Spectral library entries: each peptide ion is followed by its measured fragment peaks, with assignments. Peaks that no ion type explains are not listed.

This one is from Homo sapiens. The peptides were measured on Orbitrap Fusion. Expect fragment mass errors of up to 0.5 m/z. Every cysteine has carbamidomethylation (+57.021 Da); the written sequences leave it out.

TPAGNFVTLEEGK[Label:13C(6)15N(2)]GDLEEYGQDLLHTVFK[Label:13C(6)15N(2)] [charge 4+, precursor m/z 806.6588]
  1165.6: 100 (y10)
  302.1: 94 (y2)
  639.4: 94 (y5)
  502.3: 87 (y4)
  199.1: 86 (b2)
  980.6: 86 (y8)
  1269.2: 83 (y22^2)
  171.1: 81 (a2)
  752.5: 77 (y6)
  865.5: 62 (y7)
  1162.2: 57 (y20^2)
  1328.6: 54 (y11)
  1166.6: 54 (y10+i)
  588.2: 46 (b6)
  846.5: 45 (y22^3)
  948.7: 45 (b18^2)
  583.3: 43 (y10^2)
  201.1: 43 (y3^2)
  670.3: 41 (b7-NH3 or y17^3)
  687.4: 40 (b7)
  1108.6: 40 (y9)
  936.5: 39 (y16^2)
  1009.5: 38 (y27^3)
  981.6: 37 (y8+i)
  1260.3: 37 (y22-H2O^2)
  270.1: 37 (b3)
  401.2: 36 (y3)
  939.5: 34 (b18-H2O^2)
  1109.6: 34 (y9+i)
  441.3: 33 (b5)
  1091.6: 33 (y9-NH3)
  1329.7: 33 (y11+i)
  640.4: 32 (y5+i)
Est. probability: 99%

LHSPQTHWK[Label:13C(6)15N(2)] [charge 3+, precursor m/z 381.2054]
  110.1: 100 (imm H)
  251.1: 21 (b2)
  137.1: 21 (y1-H2O)
  159.1: 16 (imm W)
  341.2: 15 (y2)
  155.1: 11 (y1)
  223.1: 10 (a2)
  338.1: 10 (b3)
  478.3: 7 (y3)
  402.8: 6 (y6^2)
  579.4: 6 (y4)
  320.2: 4 (b3-H2O)
Est. probability: 99%

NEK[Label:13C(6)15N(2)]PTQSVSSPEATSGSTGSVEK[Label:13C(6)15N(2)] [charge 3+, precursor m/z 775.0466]
  859.5: 100 (y9)
  772.4: 87 (y8)
  960.5: 84 (y10)
  1031.5: 75 (y11)
  1257.6: 71 (y13)
  629.5: 66 (y13^2)
  961.5: 43 (y10+i)
  1258.6: 40 (y13+i)
  1032.5: 39 (y11+i)
  793.4: 39 (b7)
  860.4: 35 (y9+i)
  1066.5: 35 (b10)
  1067.5: 30 (b10+i)
  1160.5: 27 (y12)
  244.1: 25 (b2)
  892.4: 25 (b8)
  1049.5: 24 (b10-NH3)
  628.4: 23 (y6)
  216.1: 23 (a2)
  1048.5: 22 (b10-H2O)
  706.4: 21 (b6)
  715.4: 21 (y7)
  397.3: 19 (b7^2)
  620.3: 19 (y13-H2O^2)
  284.2: 18 (y2)
  1161.6: 18 (y12+i)
  527.3: 17 (y5)
  1142.6: 16 (y12-H2O)
  383.3: 15 (y3)
  470.3: 15 (y4)
  1013.5: 15 (y11-H2O)
  1050.5: 14 (b10-NH3+i)
  841.4: 14 (y9-H2O)
  979.5: 14 (b9)
Est. probability: 99%

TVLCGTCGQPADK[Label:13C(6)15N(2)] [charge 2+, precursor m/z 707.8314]
  173.2: 100 (a2)
  438.3: 88 (y4)
  201.2: 75 (b2)
  941.4: 58 (y9)
  1101.4: 39 (y10)
  1214.5: 27 (y11)
  942.4: 22 (y9+i)
  1102.4: 19 (y10+i)
  1215.5: 17 (y11+i)
  783.4: 17 (y7)
  270.2: 16 (y2)
  623.4: 15 (y6)
  439.2: 13 (y4+i)
  314.2: 12 (b3)
  884.4: 12 (y8)
  542.5: 10 (y10-H2O^2)
  551.3: 9 (y10^2)
  155.1: 8 (y1)
  420.3: 8 (y4-H2O)
  1084.4: 7 (y10-NH3)
  137.2: 7 (y1-H2O)
  341.3: 7 (y3)
  784.4: 6 (y7+i)
  923.4: 5 (y9-H2O)
  885.4: 5 (y8+i)
  1083.5: 5 (y10-H2O)
  607.8: 4 (y11^2)
  624.3: 4 (y6+i)
  549.3: 4 (y5-NH3)
  252.2: 3 (y2-H2O)
  548.3: 3 (y5-H2O)
Est. probability: 99%